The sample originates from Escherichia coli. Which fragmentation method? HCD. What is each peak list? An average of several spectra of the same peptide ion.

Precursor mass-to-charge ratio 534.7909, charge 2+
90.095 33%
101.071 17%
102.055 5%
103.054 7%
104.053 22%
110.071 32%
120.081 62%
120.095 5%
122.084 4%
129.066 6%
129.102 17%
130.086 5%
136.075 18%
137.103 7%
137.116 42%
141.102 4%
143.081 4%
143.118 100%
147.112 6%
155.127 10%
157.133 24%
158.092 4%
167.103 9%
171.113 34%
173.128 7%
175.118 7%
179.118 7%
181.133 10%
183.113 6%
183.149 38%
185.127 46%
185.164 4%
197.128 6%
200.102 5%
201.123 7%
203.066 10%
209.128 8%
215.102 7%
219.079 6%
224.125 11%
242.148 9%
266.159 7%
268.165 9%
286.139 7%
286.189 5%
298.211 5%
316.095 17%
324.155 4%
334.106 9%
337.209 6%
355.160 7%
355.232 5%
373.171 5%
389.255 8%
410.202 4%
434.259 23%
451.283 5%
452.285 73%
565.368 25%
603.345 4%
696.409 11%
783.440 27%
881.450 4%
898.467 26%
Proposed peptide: AVDSMIPIGR[+10.0083] [near certain]
Elemental formula: C39[13C]6H79N9[15N]4O14S; Monoisotopic mass: 1067.5673 Da; Share of listed intensity explained: 47%; Backbone bonds with an ion: 8 of 9; Organism: Escherichia coli; Residues whose order the peaks leave open: A1-V2
Fragment ions: y1 185.127; y2 242.148; y3 355.232; y4 452.285; y5 565.368; y6 696.409; y7 783.440; y8 898.467; b2 171.113; b3 286.139; b4 373.171; b4-H2O 355.160; a2 143.118; internal-DS 203.066; internal-VD 215.102; internal-SM 219.079; internal-PIG 268.165; internal-DSM-H2O 316.095; internal-DSM 334.106; immonium M 104.053